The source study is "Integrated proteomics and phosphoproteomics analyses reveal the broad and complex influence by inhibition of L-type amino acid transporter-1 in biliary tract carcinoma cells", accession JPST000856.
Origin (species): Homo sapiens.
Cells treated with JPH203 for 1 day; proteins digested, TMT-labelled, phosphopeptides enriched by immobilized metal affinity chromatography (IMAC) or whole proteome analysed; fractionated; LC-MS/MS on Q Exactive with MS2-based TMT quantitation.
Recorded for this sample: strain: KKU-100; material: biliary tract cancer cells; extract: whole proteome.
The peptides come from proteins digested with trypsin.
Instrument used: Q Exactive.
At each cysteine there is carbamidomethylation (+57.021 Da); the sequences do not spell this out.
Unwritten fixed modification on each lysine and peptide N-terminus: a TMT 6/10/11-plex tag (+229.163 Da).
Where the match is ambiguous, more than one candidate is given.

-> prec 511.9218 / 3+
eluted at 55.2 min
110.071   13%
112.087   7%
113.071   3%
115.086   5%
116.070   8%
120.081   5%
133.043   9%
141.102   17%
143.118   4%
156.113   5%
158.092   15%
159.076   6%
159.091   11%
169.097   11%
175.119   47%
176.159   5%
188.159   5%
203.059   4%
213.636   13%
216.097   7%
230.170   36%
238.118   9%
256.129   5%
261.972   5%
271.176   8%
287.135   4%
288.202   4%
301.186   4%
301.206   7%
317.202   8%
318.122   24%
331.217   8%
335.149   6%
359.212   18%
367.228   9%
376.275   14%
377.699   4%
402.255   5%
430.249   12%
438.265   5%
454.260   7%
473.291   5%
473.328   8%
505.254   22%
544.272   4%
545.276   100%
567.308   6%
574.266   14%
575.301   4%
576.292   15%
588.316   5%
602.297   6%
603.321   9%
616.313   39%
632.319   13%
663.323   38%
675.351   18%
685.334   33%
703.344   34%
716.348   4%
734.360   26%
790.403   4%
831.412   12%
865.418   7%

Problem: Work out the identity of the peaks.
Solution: 175.119 -> y1 +R, 335.149 -> y2 +C, 505.254 -> y4 +GI, 576.292 -> y5 +A, 663.323 -> y6 +S, 734.360 -> y7 +A, 831.412 -> y8 +P, 359.212 -> b1 +E, 430.249 -> b2 +A, 545.276 -> b3 +D, 616.313 -> b4 +A, 703.344 -> b5 +S, 158.092 -> y1-NH3, 318.122 -> y2-NH3, 716.348 -> y7-H2O, 685.334 -> b5-H2O, 331.217 -> a1, 402.255 -> a2, 588.316 -> a4, 675.351 -> a5, 141.102 -> internal PA-CO, 159.076 -> internal AS, 169.097 -> internal PA, 216.097 -> internal SAG, 238.118 -> internal ASP-H2O, 256.129 -> internal ASP, 287.135 -> internal ASAG, 112.087 -> immonium R-NH3, 133.043 -> immonium C(cam), 230.170 -> whole tag

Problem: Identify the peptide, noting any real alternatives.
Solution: EADASPASAGICR
Confidence: 99%

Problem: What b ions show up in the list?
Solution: b1, b2, b3, b4 and b5.